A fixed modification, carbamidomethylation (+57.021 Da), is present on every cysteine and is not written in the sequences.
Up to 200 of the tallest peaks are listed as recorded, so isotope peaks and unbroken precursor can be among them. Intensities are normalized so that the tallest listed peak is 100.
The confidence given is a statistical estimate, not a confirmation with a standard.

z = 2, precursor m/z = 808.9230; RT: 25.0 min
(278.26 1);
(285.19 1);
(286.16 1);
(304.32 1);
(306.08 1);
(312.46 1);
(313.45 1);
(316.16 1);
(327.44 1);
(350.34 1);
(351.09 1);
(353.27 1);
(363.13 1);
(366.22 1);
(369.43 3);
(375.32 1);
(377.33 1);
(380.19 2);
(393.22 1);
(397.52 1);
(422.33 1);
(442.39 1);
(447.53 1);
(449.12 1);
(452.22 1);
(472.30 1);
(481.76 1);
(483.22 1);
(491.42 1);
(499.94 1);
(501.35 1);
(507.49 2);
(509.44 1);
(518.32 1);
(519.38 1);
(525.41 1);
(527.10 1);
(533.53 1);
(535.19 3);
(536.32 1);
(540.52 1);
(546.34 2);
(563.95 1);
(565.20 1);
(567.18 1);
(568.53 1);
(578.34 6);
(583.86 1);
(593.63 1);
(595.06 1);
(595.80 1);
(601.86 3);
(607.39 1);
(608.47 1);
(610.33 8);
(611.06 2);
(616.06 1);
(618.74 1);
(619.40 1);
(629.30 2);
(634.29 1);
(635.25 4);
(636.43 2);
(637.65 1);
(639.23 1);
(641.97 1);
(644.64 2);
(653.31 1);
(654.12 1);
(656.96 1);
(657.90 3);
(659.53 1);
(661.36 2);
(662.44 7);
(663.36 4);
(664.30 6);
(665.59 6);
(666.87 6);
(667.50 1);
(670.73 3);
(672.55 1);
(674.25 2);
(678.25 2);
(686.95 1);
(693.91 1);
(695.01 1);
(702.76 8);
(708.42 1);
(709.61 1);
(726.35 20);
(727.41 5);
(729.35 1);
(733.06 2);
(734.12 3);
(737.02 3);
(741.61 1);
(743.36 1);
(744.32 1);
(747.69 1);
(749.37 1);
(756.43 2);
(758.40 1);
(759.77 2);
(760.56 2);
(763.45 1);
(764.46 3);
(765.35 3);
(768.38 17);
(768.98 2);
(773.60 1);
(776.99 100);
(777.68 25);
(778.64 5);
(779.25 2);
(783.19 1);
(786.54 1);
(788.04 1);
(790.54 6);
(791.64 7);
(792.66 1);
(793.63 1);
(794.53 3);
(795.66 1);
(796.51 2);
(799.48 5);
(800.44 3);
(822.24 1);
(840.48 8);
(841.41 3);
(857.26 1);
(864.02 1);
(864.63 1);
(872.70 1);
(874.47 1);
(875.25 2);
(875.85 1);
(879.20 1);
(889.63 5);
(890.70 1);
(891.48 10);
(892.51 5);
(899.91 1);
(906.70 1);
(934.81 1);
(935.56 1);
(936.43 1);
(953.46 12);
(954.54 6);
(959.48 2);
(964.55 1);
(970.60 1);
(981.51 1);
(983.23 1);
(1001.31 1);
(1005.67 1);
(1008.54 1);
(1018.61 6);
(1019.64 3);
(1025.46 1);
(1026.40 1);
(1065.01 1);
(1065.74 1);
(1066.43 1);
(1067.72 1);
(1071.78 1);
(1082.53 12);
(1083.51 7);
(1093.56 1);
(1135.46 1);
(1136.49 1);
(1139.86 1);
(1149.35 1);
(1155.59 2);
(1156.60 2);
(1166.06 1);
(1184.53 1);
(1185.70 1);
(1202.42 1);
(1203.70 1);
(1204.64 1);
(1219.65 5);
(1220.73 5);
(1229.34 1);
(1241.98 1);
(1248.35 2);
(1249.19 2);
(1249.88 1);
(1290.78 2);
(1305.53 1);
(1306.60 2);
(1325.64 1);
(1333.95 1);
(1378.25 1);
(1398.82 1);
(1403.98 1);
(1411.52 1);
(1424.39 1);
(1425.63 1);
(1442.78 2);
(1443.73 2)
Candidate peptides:
1. VNALHELNPM[Oxidation]LGHR	near certain
Mods: oxidation on M10
Formula: C69H113N23O20S
Precursor error: +3.8 ppm
Explained intensity: 24%
Source protein: Pyruvate, phosphate dikinase (Tb11.02.4150, Q385E1)
Organism: Trypanosoma brucei
Measured neutral mass: 1615.831 Da
Residues whose order the peaks leave open: V1-A3, M10-R14
Fragment assignments:
- 535.19: b5
- 536.32: b5 iso1
- 610.33: y10^2
- 629.30: y5
- 664.30: b6
- 666.87: y11^2
- 726.35: y6
- 727.41: y6 iso1
- 840.48: y7
- 841.41: y7 iso1
- 891.48: b8
- 892.51: b8 iso1
- 953.46: y8
- 954.54: y8 iso1
- 1082.53: y9
- 1083.51: y9 iso1
- 1219.65: y10

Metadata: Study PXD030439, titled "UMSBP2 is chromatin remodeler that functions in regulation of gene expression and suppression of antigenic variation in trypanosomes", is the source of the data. In terms of species, the sample is from Trypanosoma brucei. Conditions of this sample: material: cell lysate; treatment: affinity pull-down with TbUMSBP2 bait; extract: high-salt eluate, SDS-PAGE gel band, tryptic digest. The proteins underwent trypsin digestion. For these measurements the instrument was LTQ Orbitrap and fragmentation was done by CID. Fragment m/z values are accurate only to about 0.5.